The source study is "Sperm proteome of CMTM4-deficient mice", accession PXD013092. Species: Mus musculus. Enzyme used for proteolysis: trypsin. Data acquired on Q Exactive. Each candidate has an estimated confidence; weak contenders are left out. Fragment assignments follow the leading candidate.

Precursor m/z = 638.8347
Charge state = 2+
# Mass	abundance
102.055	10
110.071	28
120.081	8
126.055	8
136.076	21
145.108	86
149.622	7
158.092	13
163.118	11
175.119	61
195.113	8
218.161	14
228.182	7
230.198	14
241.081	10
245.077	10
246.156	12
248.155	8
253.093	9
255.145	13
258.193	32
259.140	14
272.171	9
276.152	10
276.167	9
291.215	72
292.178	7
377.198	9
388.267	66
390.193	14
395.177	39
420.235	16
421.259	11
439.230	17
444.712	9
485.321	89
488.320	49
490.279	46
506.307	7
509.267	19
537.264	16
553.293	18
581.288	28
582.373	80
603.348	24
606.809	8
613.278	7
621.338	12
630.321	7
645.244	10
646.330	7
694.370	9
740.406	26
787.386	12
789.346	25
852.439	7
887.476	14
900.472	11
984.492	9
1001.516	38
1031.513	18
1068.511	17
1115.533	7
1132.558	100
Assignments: y1 +R = 175.12 | y2 +T = 276.17 | y4 +VI = 488.32 | y5 +D = 603.35 | y6 +H = 740.41 | y7 +F = 887.48 | b1 +(+144.10)-M = 276.15 | b2 +N = 390.19 | b3 +F = 537.26 | b5 +HD = 789.35 | b5++ = 395.18 | b6++ +V = 444.71 | y1-NH3 = 158.09 | y2-NH3 = 259.14 | a1 = 248.16 | a3 = 509.27 | p-NH3++ = 630.32 | imm H = 110.07 | imm F = 120.08 | tag ion = 145.11
Top candidate: (+144.10)-MNFHDVITR
Reliability: firm, 99%
Modifications: an iTRAQ 4-plex tag on the N-terminus; Cleavages seen: 8 of 8; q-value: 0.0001